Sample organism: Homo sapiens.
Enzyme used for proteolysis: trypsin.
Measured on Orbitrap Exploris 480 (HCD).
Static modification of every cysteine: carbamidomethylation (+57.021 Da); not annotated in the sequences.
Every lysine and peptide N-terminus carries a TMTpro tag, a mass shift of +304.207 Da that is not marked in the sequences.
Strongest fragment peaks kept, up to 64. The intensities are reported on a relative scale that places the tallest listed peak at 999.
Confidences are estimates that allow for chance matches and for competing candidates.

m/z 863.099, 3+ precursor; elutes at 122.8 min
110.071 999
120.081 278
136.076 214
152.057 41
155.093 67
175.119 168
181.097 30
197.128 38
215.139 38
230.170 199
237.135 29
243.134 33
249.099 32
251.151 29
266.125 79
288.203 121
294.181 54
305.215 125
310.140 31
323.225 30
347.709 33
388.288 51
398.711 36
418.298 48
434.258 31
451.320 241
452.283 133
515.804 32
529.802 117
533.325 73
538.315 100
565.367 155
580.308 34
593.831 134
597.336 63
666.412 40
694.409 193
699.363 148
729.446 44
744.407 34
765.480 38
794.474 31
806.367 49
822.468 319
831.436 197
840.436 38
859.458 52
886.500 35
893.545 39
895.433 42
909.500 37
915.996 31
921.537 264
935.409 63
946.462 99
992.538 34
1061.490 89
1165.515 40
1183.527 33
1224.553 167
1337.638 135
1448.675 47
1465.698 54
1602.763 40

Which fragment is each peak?
m/z 110.071: H immonium
m/z 822.468: b4
m/z 120.081: F immonium
m/z 921.537: b5
m/z 136.076: Y immonium
m/z 831.436: y7-CH4SO
m/z 694.409: b3
m/z 175.119: y1
m/z 1224.553: y10-CH4SO
m/z 565.367: b2
m/z 1337.638: y11-CH4SO
m/z 593.831: b7(2+)
m/z 452.283: b1
m/z 305.215: tag ion
m/z 288.203: y2
m/z 529.802: b6(2+)
m/z 946.462: y8-CH4SO
m/z 1061.490: y9-CH4SO
m/z 266.125: int HQ
m/z 597.336: y5-CH4SO
m/z 1465.698: y12-CH4SO
m/z 895.433: y7
m/z 1602.763: y13-CH4SO
m/z 666.412: a3
m/z 893.545: a5
m/z 215.139: int LE-CO
m/z 744.407: y6-CH4SO
m/z 243.134: int LE
m/z 794.474: a4
m/z 237.135: int VH

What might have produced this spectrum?
FLEQVHQLYDDSFPM[Oxidation]EIR
Confidence: 0.99

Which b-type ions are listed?
b1, b2, b3, b4, b5, b6 and b7.

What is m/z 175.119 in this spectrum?
The m/z 175.119 peak is y1, meaning the last residue (R), charge 1+.